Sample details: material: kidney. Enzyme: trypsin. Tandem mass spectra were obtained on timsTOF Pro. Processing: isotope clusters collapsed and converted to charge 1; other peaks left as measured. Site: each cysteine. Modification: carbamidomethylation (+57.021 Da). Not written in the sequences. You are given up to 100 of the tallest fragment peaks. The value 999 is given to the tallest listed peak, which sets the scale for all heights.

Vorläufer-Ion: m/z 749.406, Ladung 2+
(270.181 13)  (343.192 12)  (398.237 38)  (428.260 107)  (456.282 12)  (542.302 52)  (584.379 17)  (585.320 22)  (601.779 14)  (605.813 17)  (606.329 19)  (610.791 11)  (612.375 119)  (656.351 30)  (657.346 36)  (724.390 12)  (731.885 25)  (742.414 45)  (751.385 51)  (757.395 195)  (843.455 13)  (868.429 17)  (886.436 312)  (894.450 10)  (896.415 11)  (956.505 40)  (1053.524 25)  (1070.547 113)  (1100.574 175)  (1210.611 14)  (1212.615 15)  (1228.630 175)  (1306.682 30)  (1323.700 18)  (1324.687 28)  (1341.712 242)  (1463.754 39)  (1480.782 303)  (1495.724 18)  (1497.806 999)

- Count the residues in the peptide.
  13 amino acid residues.

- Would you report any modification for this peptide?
  Yes, specifically hydroxyisobutyrylation on K5.

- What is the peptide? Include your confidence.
  GVLQK[+86.0368]ETNNPGVR, fairly high

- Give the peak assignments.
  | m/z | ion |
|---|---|
| 270.181 | b3 |
| 398.237 | b4 |
| 428.260 | y4 |
| 456.282 | int(LQK[+86.0368]) |
| 542.302 | y5 |
| 584.379 | a5 |
| 585.320 | int(LQK[+86.0368]E) |
| 605.813 | y10-H2O++ |
| 612.375 | b5 |
| 656.351 | y6 |
| 724.390 | b6-NH3 |
| 757.395 | y7 |
| 868.429 | y8-H2O |
| 886.436 | y8 |
| 956.505 | b8 |
| 1053.524 | b9-NH3 |
| 1070.547 | b9 |
| 1100.574 | y9 |
| 1210.611 | y10-H2O |
| 1228.630 | y10 |
| 1306.682 | b12-NH3 |
| 1323.700 | b12 |
| 1324.687 | y11-NH3 |
| 1341.712 | y11 |
| 1497.806 | precursor |

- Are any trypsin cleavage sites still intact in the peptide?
  No missed sites.